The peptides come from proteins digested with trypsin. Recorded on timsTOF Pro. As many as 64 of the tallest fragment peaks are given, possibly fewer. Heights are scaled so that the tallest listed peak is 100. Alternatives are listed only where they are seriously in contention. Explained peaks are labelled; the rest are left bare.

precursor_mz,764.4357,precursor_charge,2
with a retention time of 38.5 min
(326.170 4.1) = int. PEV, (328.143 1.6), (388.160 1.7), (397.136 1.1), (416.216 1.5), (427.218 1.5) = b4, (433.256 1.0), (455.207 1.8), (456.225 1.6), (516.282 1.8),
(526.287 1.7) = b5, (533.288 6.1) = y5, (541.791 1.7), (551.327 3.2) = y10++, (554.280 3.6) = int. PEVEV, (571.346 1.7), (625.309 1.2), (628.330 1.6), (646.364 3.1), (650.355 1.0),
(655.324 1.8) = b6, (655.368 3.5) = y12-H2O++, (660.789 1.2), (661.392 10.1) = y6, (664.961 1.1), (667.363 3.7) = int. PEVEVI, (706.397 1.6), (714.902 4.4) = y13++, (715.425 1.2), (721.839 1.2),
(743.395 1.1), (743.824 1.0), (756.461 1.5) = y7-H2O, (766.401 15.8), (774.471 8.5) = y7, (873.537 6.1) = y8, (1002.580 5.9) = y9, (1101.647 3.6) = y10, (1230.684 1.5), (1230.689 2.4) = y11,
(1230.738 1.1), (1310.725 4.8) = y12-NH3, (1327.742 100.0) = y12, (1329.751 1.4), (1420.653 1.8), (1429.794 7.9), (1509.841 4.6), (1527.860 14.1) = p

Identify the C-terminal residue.
Lysine, symbol K.

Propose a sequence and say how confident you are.
* VTPEVEVIKGETVK (99%)

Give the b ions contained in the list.
b4, b5 and b6.

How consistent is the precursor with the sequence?
Error in ppm: +0.8 (calculated m/z 764.4351).

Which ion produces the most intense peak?
The ion y12 gives the peak at m/z 1327.742; it corresponds to the last 12 residues (PEVEVIKGETVK), charge 1+.

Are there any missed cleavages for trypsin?
1, C-terminal to K9.